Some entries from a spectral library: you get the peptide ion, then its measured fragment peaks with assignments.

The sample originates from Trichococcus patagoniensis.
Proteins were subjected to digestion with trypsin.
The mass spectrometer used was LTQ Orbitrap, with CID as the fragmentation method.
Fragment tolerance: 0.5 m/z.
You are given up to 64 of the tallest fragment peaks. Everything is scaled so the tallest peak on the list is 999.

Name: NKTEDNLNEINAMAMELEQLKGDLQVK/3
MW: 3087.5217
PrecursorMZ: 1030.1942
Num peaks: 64
659.1 233 y6+
661.2 156
678.8 129 b12++
788.1 242
801.9 150 y14++
867.0 176 y15++
902.4 190 y16++
909.9 171 b16++
938.1 286
943.8 220
947.6 313
959.6 245 y17++
968.2 140
984.3 162
986.7 186
995.7 225
1008.4 356
1012.9 303
1016.3 205 y18++
1017.4 159
1018.6 392
1019.4 153
1058.7 202 b9+
1070.7 178
1080.3 199
1080.9 171 y19++
1095.1 136 b19++
1137.4 504 y20++
1138.2 219
1142.8 259
1152.8 210
1178.5 151
1186.0 142
1202.2 236
1230.0 456
1230.8 254
1243.9 130
1251.0 480 y22++
1251.7 718
1271.2 168
1284.7 196
1301.6 396 b23++
1309.0 999 y23++
1309.9 618
1323.3 297
1324.1 290
1345.0 541
1357.4 174
1366.9 304
1372.9 239
1373.6 204 y24++
1374.3 214
1399.7 242 y12+
1405.9 151
1414.7 294
1415.5 221
1423.2 707
1424.2 837
1462.5 150
1471.8 240 b26++
1487.2 184
1558.6 131 b14+
1601.0 142
1803.3 183
Confidence: good, 90%

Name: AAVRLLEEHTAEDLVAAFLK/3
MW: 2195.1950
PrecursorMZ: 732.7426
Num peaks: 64
242.7 295
392.9 189
470.4 346
496.4 210
510.5 262
539.0 135 y10++
539.7 259
549.6 278
551.8 188 b10-H2O++
561.0 256 b10++
583.7 246
587.2 728 b11-H2O++
624.4 179 b6+
646.7 359
649.3 167
662.7 159
709.8 293
713.6 478
714.4 460
715.4 205
716.0 289
718.2 503 b13++
719.1 258
720.9 866
722.9 393 y13++
753.5 604
754.5 156
768.8 182
773.3 200
774.8 656 b14++
782.4 342
796.1 173
806.7 170
811.9 158
815.5 256
824.8 475 b15++
835.0 200
850.8 754
851.5 245
860.1 545 b16++
867.6 132
876.5 161 y8+
882.2 728 b8+
886.5 950 b17-H2O++
895.3 999 b17++
896.1 301
902.1 282
919.7 218
945.8 229
960.2 970
961.0 161
969.3 253
974.5 181
984.9 157
1004.8 351
1005.7 538
1006.4 262
1016.8 146
1030.6 174
1034.4 177
1069.7 302
1076.3 591 y10+
1177.3 699 y11+
1233.2 156
Confidence: firm, 99%